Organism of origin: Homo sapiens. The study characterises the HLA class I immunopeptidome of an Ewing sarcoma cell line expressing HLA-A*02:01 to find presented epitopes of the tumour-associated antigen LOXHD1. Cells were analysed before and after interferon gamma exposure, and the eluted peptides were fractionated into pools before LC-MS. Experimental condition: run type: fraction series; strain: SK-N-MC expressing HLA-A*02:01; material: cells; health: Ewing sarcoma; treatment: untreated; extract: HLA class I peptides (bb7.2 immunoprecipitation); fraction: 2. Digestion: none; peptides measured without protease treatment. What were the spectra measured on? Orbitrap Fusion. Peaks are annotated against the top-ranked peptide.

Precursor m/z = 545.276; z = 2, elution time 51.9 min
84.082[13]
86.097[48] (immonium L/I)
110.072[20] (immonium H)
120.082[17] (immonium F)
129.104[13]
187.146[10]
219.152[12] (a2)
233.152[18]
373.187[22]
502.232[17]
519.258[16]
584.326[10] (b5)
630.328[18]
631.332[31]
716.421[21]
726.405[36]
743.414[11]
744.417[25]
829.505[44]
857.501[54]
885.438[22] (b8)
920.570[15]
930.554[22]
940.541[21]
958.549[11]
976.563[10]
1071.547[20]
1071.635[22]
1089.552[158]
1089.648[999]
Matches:
1) FVLHSPGM[+15.9949]SV - 60%
2) something unlisted - 40%
Neutral mass: 1088.537 Da